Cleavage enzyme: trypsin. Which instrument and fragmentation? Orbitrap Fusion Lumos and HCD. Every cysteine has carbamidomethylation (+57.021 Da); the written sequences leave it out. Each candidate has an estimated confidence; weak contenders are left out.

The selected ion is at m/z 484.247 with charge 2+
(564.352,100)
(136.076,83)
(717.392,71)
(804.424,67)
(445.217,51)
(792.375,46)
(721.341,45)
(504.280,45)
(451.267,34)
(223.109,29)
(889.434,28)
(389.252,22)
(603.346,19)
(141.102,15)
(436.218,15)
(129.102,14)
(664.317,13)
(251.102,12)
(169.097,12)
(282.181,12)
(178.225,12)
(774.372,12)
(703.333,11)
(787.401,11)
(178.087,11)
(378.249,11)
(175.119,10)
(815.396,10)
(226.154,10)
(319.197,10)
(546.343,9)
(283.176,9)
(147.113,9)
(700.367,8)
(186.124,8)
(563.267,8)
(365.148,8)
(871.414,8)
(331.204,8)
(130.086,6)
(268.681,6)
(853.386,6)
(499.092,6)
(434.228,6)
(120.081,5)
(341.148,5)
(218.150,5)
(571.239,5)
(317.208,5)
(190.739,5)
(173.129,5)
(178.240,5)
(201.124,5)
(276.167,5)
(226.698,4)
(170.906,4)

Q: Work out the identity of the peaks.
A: 136.076: imm. Y | 717.392: y6 | 804.424: y7 | 504.280: y4 | 223.109: a2 | 389.252: y3 | 603.346: y5 | 251.102: b2 | 787.401: y7-NH3 | 175.119: y1 | 700.367: y6-NH3 | 365.148: b3 | 276.167: y2

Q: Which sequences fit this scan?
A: YSNVDITR
Reliability: very strong

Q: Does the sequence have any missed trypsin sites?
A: It has none.